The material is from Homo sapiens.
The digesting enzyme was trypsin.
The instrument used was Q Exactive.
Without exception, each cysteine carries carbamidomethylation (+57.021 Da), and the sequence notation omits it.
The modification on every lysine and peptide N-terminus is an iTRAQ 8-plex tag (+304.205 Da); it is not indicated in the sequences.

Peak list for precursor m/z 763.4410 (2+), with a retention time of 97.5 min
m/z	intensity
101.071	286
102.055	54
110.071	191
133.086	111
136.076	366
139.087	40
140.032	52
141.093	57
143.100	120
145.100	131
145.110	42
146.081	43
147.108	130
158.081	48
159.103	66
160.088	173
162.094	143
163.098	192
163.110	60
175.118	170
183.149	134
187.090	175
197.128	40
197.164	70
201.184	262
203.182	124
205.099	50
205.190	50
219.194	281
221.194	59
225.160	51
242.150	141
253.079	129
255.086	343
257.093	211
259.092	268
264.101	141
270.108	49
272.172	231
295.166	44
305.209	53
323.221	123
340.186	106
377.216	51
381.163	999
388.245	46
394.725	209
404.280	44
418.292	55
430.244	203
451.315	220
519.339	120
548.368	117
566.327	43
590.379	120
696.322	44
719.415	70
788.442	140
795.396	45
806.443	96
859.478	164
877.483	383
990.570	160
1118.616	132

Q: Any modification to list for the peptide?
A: The answer is no.

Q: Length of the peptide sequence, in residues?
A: 11 residues long.

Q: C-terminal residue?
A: Y = tyrosine.

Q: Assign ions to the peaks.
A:
m/z 877.48: b6
m/z 136.08: Imm-Y
m/z 101.07: Imm-Q
m/z 859.48: b6-H2O
m/z 990.57: b7
m/z 788.44: b5-H2O
m/z 1118.62: b8
m/z 590.38: b3
m/z 519.34: b2
m/z 806.44: b5
m/z 719.42: b4
m/z 305.21: intact tag
m/z 295.17: y2

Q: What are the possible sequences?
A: TLAESALQLLY
Confidence: almost certain, 99%

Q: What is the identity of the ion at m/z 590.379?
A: m/z 590.379 is b3: the first 3 residues (TLA), charge 1+.

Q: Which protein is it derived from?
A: Talin-1 (TLN1, Q9Y490), residues 1767 to 1777.

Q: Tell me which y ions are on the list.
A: y2.

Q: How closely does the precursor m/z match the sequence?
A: Referenced to the computed m/z of 763.4426, the error is -2.1 ppm.